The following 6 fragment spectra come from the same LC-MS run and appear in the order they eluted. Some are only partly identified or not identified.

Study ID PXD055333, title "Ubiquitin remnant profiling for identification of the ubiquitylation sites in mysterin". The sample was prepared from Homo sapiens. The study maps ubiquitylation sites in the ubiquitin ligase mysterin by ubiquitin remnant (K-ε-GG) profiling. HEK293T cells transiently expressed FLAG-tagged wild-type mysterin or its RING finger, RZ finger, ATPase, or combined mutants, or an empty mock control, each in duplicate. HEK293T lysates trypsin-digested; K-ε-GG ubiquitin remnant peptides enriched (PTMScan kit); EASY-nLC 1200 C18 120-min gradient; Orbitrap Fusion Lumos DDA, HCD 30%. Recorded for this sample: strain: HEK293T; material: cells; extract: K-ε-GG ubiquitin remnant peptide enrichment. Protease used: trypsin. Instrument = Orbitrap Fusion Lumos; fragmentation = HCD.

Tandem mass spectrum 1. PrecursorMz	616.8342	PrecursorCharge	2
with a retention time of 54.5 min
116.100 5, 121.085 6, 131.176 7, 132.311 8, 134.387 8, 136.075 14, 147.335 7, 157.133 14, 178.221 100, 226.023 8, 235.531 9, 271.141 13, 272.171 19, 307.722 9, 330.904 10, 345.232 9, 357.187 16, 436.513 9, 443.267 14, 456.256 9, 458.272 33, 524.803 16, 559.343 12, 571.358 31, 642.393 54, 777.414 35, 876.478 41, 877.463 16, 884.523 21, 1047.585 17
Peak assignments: 777.414 -> y7, 876.478 -> y8, 357.187 -> b2, 456.256 -> b3
Match: NK(+114.04)VMMVALGR (prob. 60%)
Precursor neutral mass: 1231.654 Da

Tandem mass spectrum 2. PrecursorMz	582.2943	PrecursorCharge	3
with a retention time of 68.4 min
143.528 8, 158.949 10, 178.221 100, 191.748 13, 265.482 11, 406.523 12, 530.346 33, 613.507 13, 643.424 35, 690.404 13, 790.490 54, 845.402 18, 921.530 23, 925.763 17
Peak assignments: 530.346 -> y3, 643.424 -> y4, 790.490 -> y5, 921.530 -> y6
Match: GTTSYADQMFLLK(+114.04)R (prob. 90%)
Share of listed intensity explained: 40%; Precursor neutral mass: 1743.861 Da

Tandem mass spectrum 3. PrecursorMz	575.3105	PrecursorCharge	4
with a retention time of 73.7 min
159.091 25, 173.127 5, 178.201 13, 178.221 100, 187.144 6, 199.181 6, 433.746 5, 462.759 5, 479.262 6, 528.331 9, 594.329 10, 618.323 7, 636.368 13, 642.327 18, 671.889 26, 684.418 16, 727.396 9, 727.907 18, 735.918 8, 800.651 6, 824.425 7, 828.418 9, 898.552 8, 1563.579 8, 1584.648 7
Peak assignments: 528.331 -> y4, 684.418 -> y6, 898.552 -> y8, 636.368 -> y10²⁺, 671.889 -> y11²⁺, 735.918 -> y12²⁺, 479.262 -> b4, 642.327 -> b5, 828.418 -> b6, 727.396 -> y12-NH3²⁺, 159.091 -> imm(W)
Match: LHDLYWQAMK(+114.04)TLGVQRPK (prob. 90%)
Share of listed intensity explained: 42%; Precursor neutral mass: 2297.213 Da

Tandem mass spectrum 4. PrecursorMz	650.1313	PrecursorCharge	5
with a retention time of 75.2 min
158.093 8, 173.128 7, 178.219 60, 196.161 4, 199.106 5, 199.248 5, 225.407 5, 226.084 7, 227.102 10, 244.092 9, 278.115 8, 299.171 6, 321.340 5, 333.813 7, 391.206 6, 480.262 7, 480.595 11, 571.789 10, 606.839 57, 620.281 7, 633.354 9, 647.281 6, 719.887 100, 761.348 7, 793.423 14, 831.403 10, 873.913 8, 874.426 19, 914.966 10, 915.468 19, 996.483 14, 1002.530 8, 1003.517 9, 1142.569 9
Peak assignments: 761.348 -> y5, 874.426 -> y6, 1002.530 -> y7, 606.839 -> y9²⁺, 719.887 -> y11²⁺, 480.262 -> y11³⁺, 793.423 -> y12²⁺, 914.966 -> y14²⁺, 996.483 -> y15²⁺, 299.171 -> b3, 1142.569 -> b10, 571.789 -> b10²⁺, 831.403 -> b14²⁺, 158.093 -> a2, 199.106 -> internal-PE-CO, 226.084 -> internal-NE-H2O, 227.102 -> internal-PE, 244.092 -> internal-NE, 278.115 -> internal-YN, 480.595 -> y11³⁺+i, 915.468 -> y14²⁺+i
Match: NALKQETEVELYNEFPEPIKLDK(+114.04)NDR (prob. 90%)
Share of listed intensity explained: 72%; Precursor neutral mass: 3245.620 Da

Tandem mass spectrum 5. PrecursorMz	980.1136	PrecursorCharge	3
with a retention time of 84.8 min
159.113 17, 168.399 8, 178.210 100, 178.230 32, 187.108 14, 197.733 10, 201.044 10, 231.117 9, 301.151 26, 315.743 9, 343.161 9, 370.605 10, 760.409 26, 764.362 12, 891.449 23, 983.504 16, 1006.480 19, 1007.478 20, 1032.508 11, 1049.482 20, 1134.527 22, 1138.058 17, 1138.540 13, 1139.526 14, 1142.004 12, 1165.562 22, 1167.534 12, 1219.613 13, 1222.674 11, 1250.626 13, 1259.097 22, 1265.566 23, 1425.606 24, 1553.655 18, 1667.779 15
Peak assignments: 760.409 -> y6, 891.449 -> y7, 1006.480 -> y8, 1134.527 -> y9, 1265.566 -> y10, 1425.606 -> y11, 1553.655 -> y12, 187.108 -> b2, 301.151 -> b3, 159.113 -> a2, 343.161 -> internal-NLD, 1007.478 -> y8+i
Match: SVNLDQWTAEQIQC(+57.02)MQDMGNTK(+114.04)AR (prob. 90%)
Share of listed intensity explained: 37%; Precursor neutral mass: 2937.319 Da

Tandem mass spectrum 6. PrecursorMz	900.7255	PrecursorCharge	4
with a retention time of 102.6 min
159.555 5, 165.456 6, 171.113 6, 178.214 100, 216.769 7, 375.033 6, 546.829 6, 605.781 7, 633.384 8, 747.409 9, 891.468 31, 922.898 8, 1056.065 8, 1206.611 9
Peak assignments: 747.409 -> y6, 891.468 -> y8, 1206.611 -> y11, 171.113 -> b2
Match: AVLSDSPQLSEGKEIK(+114.04)LEELIDSLGSNPFLTR (prob. 30%); or AVLSDSPQLSEGK(+114.04)EIKLEELIDSLGSNPFLTR (prob. 30%)
Precursor neutral mass: 3598.873 Da